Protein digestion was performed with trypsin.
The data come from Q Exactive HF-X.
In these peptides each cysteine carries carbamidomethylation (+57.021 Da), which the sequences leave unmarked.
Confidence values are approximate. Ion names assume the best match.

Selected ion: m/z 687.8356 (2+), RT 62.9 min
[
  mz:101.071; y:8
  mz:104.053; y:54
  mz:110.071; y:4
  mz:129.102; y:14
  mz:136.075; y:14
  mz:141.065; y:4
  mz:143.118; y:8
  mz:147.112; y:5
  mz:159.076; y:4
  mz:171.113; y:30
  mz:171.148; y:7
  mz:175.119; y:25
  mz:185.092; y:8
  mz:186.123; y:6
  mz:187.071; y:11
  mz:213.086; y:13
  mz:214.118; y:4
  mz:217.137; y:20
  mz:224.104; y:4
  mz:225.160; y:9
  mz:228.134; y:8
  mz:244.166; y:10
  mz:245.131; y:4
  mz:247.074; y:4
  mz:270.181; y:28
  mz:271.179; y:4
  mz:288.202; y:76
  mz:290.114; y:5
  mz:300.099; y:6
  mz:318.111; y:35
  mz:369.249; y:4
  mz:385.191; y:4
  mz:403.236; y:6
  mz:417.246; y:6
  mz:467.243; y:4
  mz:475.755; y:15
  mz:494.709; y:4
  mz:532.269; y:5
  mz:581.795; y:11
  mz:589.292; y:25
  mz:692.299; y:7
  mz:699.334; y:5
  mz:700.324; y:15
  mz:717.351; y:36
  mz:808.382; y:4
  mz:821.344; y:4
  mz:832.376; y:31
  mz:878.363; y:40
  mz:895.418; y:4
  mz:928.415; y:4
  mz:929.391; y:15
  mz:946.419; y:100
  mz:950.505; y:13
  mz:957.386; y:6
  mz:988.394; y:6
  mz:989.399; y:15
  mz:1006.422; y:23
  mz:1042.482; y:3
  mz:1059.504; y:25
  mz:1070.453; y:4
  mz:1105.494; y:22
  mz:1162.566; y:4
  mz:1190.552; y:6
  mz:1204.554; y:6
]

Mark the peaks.
175.12 y1
288.20 y2
417.25 y3
532.27 y4
692.30 y5
821.34 y6
878.36 y7
1006.42 y8
1105.49 y9
1204.55 y10
171.11 b2
270.18 b3
369.25 b4
271.18 y2-NH3
989.40 y8-NH3
494.71 y8-H2O^2
1070.45 b10-NH3
143.12 a2
101.07 imm(Q)

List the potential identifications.
VAVVQGECDELR
Assignment confidence: 99%
Other contenders: none found

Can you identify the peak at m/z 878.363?
The peak at m/z 878.363 is y7: the last 7 residues (GECDELR), charge 1+.

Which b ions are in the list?
b2, b3 and b4.

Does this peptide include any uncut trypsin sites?
Missed sites: 0.